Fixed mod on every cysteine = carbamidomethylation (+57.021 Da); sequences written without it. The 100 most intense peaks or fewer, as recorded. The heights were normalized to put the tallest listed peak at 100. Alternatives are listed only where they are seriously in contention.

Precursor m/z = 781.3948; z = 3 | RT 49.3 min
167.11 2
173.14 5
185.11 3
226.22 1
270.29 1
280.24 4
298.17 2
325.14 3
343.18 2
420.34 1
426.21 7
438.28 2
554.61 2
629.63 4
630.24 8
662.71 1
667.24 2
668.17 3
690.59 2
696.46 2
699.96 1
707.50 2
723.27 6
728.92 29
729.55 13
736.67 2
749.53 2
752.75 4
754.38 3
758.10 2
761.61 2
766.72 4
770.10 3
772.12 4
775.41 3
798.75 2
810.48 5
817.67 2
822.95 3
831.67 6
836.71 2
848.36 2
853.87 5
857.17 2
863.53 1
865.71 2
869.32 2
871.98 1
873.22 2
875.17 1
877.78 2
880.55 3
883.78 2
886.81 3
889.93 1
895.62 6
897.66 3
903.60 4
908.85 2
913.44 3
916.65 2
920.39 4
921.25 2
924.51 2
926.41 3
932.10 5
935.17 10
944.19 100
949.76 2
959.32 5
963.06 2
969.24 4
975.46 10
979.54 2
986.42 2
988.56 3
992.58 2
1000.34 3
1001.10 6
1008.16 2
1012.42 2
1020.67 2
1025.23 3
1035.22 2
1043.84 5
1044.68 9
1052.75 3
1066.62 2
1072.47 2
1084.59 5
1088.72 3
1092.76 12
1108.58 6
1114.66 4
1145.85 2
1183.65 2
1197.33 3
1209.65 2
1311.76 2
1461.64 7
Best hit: SAPSIPKENFSCLTRLDHNR, probability 0.99
Calculated mass: 2341.1597 Da
Error: +1.2 ppm
Share of listed intensity explained: 40%
Cleavages seen: 6 of 19
Source protein: Malate dehydrogenase (MDH1, A0A6J0UFW8)
Position in protein: 143-162
Measured neutral mass: 2341.163 Da
Residues whose order the peaks leave open: S1-A2, P3-I5, E8-N9, F10-D17, H18-R20
Annotation: 325.14 -> b4-H2O+ | 426.21 -> y3+ | 438.28 -> b5-H2O+ | 728.92 -> y18+++ | 831.67 -> y13++ | 895.62 -> y14++ | 924.51 -> b9+ | 935.17 -> y15-H2O++ | 944.19 -> y15++ | 1092.76 -> y18++

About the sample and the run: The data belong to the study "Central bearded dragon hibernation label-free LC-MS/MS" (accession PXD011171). Organism: Pogona vitticeps. Digestion of the proteins employed trypsin. Tandem mass spectra were obtained on Orbitrap Fusion Lumos. The fragment scans are low resolution (about ±0.5 m/z).